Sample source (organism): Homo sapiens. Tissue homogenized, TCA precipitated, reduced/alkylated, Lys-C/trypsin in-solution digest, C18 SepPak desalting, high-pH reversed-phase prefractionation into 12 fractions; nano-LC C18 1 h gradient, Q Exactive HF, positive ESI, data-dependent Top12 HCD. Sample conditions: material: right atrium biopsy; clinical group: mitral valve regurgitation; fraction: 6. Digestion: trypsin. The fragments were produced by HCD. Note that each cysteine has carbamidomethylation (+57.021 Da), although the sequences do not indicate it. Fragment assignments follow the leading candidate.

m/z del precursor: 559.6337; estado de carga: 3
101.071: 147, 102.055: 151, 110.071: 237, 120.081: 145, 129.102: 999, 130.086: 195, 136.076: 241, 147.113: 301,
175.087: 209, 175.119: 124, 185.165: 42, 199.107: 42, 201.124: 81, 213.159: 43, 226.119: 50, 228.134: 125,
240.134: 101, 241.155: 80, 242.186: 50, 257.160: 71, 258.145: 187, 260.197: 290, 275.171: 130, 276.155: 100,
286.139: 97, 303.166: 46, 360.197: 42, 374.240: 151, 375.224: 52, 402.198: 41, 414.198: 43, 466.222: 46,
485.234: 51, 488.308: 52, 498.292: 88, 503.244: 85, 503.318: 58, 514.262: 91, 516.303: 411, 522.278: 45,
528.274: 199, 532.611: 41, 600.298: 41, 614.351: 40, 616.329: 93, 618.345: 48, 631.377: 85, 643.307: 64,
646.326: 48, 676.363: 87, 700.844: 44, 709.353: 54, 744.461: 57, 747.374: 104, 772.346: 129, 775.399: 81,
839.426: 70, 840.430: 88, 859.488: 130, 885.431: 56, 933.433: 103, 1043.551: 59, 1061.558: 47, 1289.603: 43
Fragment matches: 147.113 = y(1), 260.197 = y(2), 375.224 = y(3), 503.318 = y(4), 631.377 = y(5), 744.461 = y(6), 859.488 = y(7), 1061.558 = y(8), 402.198 = b(4), 503.244 = b(5), 616.329 = b(6), 933.433 = b(8), 709.353 = b(12)²⁺, 129.102 = y(1)-H2O, 130.086 = y(1)-NH3, 242.186 = y(2)-H2O, 614.351 = y(5)-NH3, 1043.551 = y(8)-H2O, 522.278 = y(8)-H2O²⁺, 199.107 = b(2)-NH3, 485.234 = b(5)-H2O, 700.844 = b(12)-NH3²⁺, 101.071 = imm(Q)
Possible sequences:
  KSADTLW[Oxidation]DIQKDLK [very likely]
Molecular formula: C74H121N19O25 | Share of listed intensity explained: 42% | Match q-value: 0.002 | Precursor neutral mass: 1675.879 Da